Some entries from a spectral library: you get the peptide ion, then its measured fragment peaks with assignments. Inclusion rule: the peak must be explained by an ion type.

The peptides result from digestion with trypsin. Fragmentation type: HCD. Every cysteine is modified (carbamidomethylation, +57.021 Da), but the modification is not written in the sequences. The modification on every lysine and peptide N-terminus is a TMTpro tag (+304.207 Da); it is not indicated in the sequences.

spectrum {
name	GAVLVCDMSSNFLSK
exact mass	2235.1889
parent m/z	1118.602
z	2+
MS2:
120.081 / 4 [imm(F)]
305.214 / 26 [tag ion]
362.236 / 24 [b1]
405.279 / 14 [a2]
433.273 / 64 [b2]
451.320 / 55 [y1]
494.136 / 3 [int(CDMS)]
504.347 / 16 [a3]
532.342 / 85 [b3]
538.353 / 76 [y2]
617.429 / 7 [a4]
645.426 / 100 [b4]
651.436 / 35 [y3]
716.499 / 7 [a5]
744.494 / 62 [b5]
798.506 / 20 [y4]
904.525 / 13 [b6]
912.546 / 8 [y5]
999.581 / 17 [y6]
1019.552 / 45 [b7]
1109.595 / 4 [precursor-H2O^2+]
1122.594 / 4 [a8]
1150.589 / 11 [b8]
1217.654 / 24 [y8]
1237.626 / 15 [b9]
1306.640 / 4 [b10-H2O]
1332.685 / 10 [y9]
1438.703 / 13 [b11]
1475.692 / 4 [y10-NH3]
1492.711 / 29 [y10]
1557.764 / 6 [a12]
1585.775 / 14 [b12]
1591.778 / 13 [y11]
1698.849 / 10 [b13]
1704.863 / 10 [y12]
}
Estimated confidence: 99%

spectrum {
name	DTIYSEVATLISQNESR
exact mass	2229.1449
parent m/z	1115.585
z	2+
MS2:
101.071 / 20 [imm(Q)]
175.119 / 17 [y1]
262.152 / 32 [y2]
305.214 / 12 [tag ion]
373.187 / 100 [y3-H2O]
420.242 / 64 [b1]
521.289 / 43 [b2]
606.378 / 20 [a3]
634.374 / 41 [b3]
720.328 / 25 [y6]
797.436 / 27 [b4]
833.413 / 13 [y7]
884.467 / 11 [b5]
946.493 / 10 [y8]
1013.512 / 26 [b6]
1047.545 / 14 [y9]
1107.077 / 22 [precursor-NH3^2+]
1112.582 / 15 [b7]
1118.579 / 25 [y10]
1183.617 / 13 [b8]
1217.652 / 20 [y11]
1284.665 / 10 [b9]
1433.722 / 23 [y13]
1434.726 / 29 [y13 13C]
1596.788 / 19 [y14]
1810.918 / 19 [y16]
}
Estimated confidence: 99%

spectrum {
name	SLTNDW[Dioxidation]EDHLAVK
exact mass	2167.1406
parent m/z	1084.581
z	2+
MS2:
110.072 / 22 [imm(H)]
305.215 / 23 [tag ion]
364.252 / 5 [a1]
392.247 / 41 [b1]
451.320 / 100 [y1]
477.336 / 7 [a2]
505.331 / 22 [b2]
550.389 / 45 [y2]
606.379 / 17 [b3]
621.426 / 73 [y3]
717.827 / 12 [b9^2+]
720.422 / 10 [b4]
734.510 / 30 [y4]
774.371 / 5 [b10^2+]
809.890 / 7 [b11^2+]
835.449 / 32 [b5]
871.569 / 44 [y5]
986.596 / 10 [y6]
1053.519 / 9 [b6]
1076.075 / 17 [precursor-NH3^2+]
1182.563 / 10 [b7]
1183.564 / 10 [b7 13C]
1280.568 / 6 [b8-NH3]
1297.588 / 39 [b8]
1298.591 / 50 [b8 13C]
1316.688 / 8 [y8-NH3]
1406.652 / 10 [a9]
1407.656 / 13 [a9 13C]
1434.647 / 25 [b9]
1435.651 / 41 [b9 13C]
1519.740 / 5 [a10]
1520.744 / 8 [a10 13C]
1547.733 / 11 [b10]
1618.771 / 12 [b11]
1717.838 / 5 [b12]
}
Estimated confidence: 90%

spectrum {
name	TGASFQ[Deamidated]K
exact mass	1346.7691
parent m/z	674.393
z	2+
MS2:
120.081 / 5 [imm(F)]
305.215 / 48 [tag ion]
378.268 / 11 [a1]
406.263 / 45 [b1]
451.320 / 100 [y1]
506.325 / 8 [a3]
516.311 / 8 [b3-H2O]
534.322 / 36 [b3]
580.362 / 6 [y2]
621.353 / 9 [b4]
665.385 / 5 [precursor-H2O^2+]
727.430 / 4 [y3]
768.426 / 6 [b5]
814.464 / 31 [y4]
869.473 / 7 [a6]
897.464 / 61 [b6]
924.512 / 6 [y6-H2O]
925.492 / 9 [y6-NH3]
942.523 / 16 [y6]
}
Estimated confidence: 98%

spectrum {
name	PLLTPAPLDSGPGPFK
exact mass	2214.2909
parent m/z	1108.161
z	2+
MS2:
305.215 / 42 [tag ion]
326.171 / 7 [int(PLD)]
451.320 / 49 [y1]
487.356 / 29 [a2]
515.352 / 80 [b2]
600.442 / 22 [a3]
628.436 / 100 [b3]
659.870 / 5 [y10^2+]
695.441 / 25 [y3]
701.488 / 8 [a4]
711.474 / 19 [b4-H2O]
729.484 / 91 [b4]
752.464 / 9 [y4]
849.515 / 62 [y5]
869.575 / 6 [a6]
897.574 / 24 [b6]
906.538 / 35 [y6]
993.570 / 49 [y7]
1099.148 / 7 [precursor-H2O^2+]
1222.740 / 9 [b9]
1300.716 / 6 [y10-H2O]
1318.734 / 50 [y10]
1389.772 / 7 [y11]
1468.814 / 8 [y12-H2O]
1486.824 / 48 [y12]
1587.871 / 11 [y13]
}
Estimated confidence: 90%